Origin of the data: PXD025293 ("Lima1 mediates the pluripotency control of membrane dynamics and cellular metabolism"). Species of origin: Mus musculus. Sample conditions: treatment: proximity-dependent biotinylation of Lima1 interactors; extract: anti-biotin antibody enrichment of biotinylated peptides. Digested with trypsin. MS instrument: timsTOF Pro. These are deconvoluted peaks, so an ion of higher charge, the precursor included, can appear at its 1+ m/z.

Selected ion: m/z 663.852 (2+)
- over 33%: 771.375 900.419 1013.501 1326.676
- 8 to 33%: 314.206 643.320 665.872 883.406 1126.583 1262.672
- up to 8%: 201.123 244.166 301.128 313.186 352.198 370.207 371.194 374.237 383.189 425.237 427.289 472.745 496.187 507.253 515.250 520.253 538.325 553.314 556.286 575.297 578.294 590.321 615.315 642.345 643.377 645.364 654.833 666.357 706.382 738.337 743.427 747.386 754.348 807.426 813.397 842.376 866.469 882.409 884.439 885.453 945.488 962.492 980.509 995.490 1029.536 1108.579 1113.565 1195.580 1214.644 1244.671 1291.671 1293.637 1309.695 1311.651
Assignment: TVIIEQSWGS[Dehydrated]PK
ID confidence: high
Mods: dehydration on S10 | Theoretical neutral mass: 1325.6980 Da | Matched intensity: 51% | Bonds covered: 9 of 11 | Source protein: 60 kDa heat shock protein, mitochondrial (Hspd1, P63038) | Taxon: Mus musculus | Measured neutral mass: 1325.689 Da
Matched peaks: [(900.419, "y8"), (1013.501, "y9"), (771.375, "y7"), (1126.583, "y10"), (314.206, "b3"), (643.320, "y6"), (754.348, "y7-NH3"), (370.207, "y4"), (882.409, "y8-H2O"), (427.289, "b4"), (995.490, "y9-H2O"), (507.253, "y9 2+"), (556.286, "y5"), (371.194, "int(IEQ)"), (313.186, "y3"), (201.123, "b2"), (244.166, "y2"), (1108.579, "y10-H2O"), (352.198, "y4-H2O"), (538.325, "b5-H2O")]